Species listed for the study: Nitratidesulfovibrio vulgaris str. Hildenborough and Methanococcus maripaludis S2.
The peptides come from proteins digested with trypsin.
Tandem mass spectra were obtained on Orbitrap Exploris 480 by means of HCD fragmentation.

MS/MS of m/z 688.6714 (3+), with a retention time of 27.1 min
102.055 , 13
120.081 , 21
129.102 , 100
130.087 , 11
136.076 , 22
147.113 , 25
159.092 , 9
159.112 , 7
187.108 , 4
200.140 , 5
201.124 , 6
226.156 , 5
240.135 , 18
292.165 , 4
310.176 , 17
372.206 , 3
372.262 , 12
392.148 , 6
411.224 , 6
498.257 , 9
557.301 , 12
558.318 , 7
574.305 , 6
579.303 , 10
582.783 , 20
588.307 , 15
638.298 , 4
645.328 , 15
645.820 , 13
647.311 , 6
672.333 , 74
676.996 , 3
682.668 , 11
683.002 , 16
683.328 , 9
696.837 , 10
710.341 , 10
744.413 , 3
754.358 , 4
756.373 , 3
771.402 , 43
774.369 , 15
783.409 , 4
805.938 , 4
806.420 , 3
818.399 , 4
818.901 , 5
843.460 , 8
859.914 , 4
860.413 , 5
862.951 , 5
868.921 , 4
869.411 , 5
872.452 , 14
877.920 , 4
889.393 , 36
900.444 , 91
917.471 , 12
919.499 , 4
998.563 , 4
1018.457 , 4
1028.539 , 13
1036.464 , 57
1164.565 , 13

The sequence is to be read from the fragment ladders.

The precursor is at m/z 688.6714, its charge is 3+, and its neutral mass is 2062.992 Da.

y series, read from the C-terminus, beginning at water plus a proton (19.018):
y1 147.113: +128.095 = K
y2 310.176: +163.063 = Y
y3 411.224: +101.048 = T
y4 498.257: +87.033 = S
y5 645.328: +147.071 = F
y6 774.369: +129.041 = E
y7 889.393: +115.024 = D
y8 1036.464: +147.071 = F
y9 1164.565: +128.101 = K
MH+ minus the last y ion: 899.43 = a gap (residues unknown)

The b ladder begins at 1.007 (a proton) and is read from the N-terminus:
b2 187.108: +186.101 = a gap, perhaps S + V
b ion 557.301: +370.193 = a gap (residues unknown)
b ion 672.333: +115.032 = D
b ion 771.402: +99.069 = V
b ion 900.444: +129.042 = E
b ion 1028.539: +128.095 = K

These singly charged ions give only part of the sequence: [186.101 Da][370.193 Da]DVEKFDEFSTYK.

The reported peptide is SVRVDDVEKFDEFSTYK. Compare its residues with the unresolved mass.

186.101 Da is SV, whose residues add up to 186.100.
370.193 Da is RVD, whose residues add up to 370.196.
Calculated mass 2062.985 Da; observed 2062.992 Da.

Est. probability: 99%
Fragment annotation: y1-H2O at 129.102, b8 at 900.444, b6 at 672.333, y8 at 1036.464, b7 at 771.402, y7 at 889.393, y1 at 147.113, imm Y at 136.076, imm F at 120.081, y9^2+ at 582.783, y2 at 310.176, prec-NH3^3+ at 683.002, b10^2+ at 588.307, y5 at 645.328, y6 at 774.369, a8 at 872.452, b11^2+ at 645.820, b9 at 1028.539, imm E at 102.055, y9 at 1164.565, b5 at 557.301, y1-NH3 at 130.087, prec-H2O^3+ at 682.668, y11^2+ at 696.837, b10-H2O^2+ at 579.303, b12^2+ at 710.341, y4 at 498.257, a2 at 159.112, y3 at 411.224, y10^2+ at 647.311, internal-FDE at 392.148, b15-NH3^2+ at 869.411, y8-H2O at 1018.457, y10-H2O^2+ at 638.298, b15^2+ at 877.920, b2 at 187.108, y12^2+ at 754.358, y2-H2O at 292.165